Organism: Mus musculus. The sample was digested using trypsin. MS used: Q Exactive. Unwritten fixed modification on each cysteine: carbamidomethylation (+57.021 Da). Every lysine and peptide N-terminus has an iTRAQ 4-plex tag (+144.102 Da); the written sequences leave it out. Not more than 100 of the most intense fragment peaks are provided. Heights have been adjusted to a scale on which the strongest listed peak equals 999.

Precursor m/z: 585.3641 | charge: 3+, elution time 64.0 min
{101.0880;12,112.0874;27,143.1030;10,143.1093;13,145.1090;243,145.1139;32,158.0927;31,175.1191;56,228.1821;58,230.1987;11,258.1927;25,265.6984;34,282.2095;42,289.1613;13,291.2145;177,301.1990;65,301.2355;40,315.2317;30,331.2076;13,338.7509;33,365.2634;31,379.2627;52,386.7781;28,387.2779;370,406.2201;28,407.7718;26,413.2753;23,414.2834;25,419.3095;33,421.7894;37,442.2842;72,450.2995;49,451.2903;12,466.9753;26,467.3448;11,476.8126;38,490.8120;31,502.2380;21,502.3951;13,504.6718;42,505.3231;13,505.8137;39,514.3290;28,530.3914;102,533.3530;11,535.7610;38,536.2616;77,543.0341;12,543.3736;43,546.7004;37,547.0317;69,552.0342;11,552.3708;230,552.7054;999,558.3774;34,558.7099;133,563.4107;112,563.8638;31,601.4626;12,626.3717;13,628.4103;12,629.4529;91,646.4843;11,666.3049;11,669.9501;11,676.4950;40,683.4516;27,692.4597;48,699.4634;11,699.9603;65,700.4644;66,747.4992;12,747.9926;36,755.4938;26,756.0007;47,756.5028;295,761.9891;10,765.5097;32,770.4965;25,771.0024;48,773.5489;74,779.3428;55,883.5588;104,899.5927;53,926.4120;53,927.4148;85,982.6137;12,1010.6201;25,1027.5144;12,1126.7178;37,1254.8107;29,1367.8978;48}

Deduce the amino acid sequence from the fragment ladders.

The precursor ion (m/z 585.3641, charge 3+) has a neutral mass of 1753.070 Da.

The y-ion series, read from the C-terminus, with a start of 19.018 (water plus a proton):
y1 291.2145: +272.1967 = K(+144.10)
y2 563.4107: +272.1962 = K(+144.10)
y3 676.4950: +113.0843 = L/I
y4 773.5489: +97.0539 = P
Subtracting the last y ion from MH+: 980.53 = an open gap

With a proton (1.007) as the starting point, the b ladder from the N-terminus reads:
b1 258.1927: +257.1854 = L/I with the terminal +144.10
b2 530.3914: +272.1987 = K(+144.10)
b3 629.4529: +99.0615 = V

Joining the ladders at b 629.4529 and y 773.5489: 352.08 = an open gap

Reading, N- to C-terminus: LKV<352.08>PLKK (unresolved stretches are given as masses). Any L could be I.

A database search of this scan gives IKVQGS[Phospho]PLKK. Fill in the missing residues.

Gap 352.08 -> QGS[Phospho] (352.078)
Calculated mass 1753.071 Da; observed 1753.070 Da.

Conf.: 99%
Fragment matches: 145.1090 (tag ion); 230.1987 (a1); 258.1927 (b1); 265.6984 (b2(2+)); 282.2095 (y2(2+)); 291.2145 (y1); 315.2317 (b3(2+)); 338.7509 (y3(2+)); 379.2627 (b4(2+)); 387.2779 (y4(2+)); 407.7718 (b5(2+)); 421.7894 (y5-H3PO4(2+)); 442.2842 (b6-H3PO4(2+)); 450.2995 (y6-H3PO4(2+)); 490.8120 (b7-H3PO4(2+)); 502.3951 (a2); 514.3290 (y7-H3PO4(2+)); 530.3914 (b2); 552.7054 (parent-H3PO4(3+)); 563.4107 (y2); 563.8638 (y8-H3PO4(2+)); 601.4626 (a3); 629.4529 (b3); 676.4950 (y3); 683.4516 (b9-H3PO4(2+)); 699.9603 (y9-H3PO4(2+)); 700.4644 (y9-H3PO4(2+)+i); 773.5489 (y4); 883.5588 (b6-H3PO4); 899.5927 (y6-H3PO4); 1126.7178 (y8-H3PO4)